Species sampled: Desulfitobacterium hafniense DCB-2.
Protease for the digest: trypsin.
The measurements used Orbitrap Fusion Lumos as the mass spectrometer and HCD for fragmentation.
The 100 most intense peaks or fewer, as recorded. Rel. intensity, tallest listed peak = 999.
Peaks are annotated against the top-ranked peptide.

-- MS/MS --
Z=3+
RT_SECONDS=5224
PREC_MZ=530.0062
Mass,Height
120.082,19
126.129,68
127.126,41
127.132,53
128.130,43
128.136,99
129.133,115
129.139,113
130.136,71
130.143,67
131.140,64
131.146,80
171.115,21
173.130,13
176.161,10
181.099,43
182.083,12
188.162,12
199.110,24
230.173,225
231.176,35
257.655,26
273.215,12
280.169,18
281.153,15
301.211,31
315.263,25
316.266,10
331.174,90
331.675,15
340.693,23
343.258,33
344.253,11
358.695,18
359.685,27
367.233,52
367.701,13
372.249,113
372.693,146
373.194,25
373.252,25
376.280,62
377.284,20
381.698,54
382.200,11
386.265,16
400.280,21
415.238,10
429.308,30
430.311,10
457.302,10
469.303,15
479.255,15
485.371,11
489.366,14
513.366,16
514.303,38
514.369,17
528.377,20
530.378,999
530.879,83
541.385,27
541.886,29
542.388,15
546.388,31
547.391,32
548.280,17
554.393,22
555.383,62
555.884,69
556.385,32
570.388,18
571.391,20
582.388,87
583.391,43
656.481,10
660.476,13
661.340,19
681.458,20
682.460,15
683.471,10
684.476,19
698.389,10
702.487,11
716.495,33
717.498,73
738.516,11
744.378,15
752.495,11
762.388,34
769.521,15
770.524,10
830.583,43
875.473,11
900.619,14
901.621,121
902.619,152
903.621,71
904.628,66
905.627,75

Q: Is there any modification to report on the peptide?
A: Yes, report a TMT 6/10/11-plex tag on the N-terminus and a TMT 6/10/11-plex tag on K7.

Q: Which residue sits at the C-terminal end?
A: Y (tyrosine).

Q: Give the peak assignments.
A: 182.083 y(1), 281.153 y(2), 479.255 y(4), 301.211 b(1), 372.249 b(2), 469.303 b(3), 582.388 b(4), 681.458 b(5), 752.495 b(6), 555.383 b(7)^2+, 273.215 a(1), 344.253 a(2), 554.393 a(4), 230.173 intact tag, 126.129 tag reporter, 127.126 tag reporter, 127.132 tag reporter, 128.130 tag reporter, 128.136 tag reporter, 129.133 tag reporter, 129.139 tag reporter, 130.136 tag reporter, 130.143 tag reporter, 131.140 tag reporter, 131.146 tag reporter, 231.176 intact tag 13C, 373.252 b(2) 13C, 555.884 b(7)^2+ 13C, 556.385 b(7)^2+ 13C2, 583.391 b(4) 13C, 682.460 b(5) 13C

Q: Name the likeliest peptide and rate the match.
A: (+229.16)-AAPIVAK(+229.16)PTVY, probability 0.99

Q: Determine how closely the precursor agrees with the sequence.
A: The calculated m/z equals 530.0007; accordingly, the error equals +10.4 ppm.

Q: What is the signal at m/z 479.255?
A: The signal at m/z 479.255 is annotated y(4): the last 4 residues (PTVY), charge 1+.

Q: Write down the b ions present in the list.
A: b1, b2, b3, b4, b5, b6 and b7.

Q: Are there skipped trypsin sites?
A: No missed sites.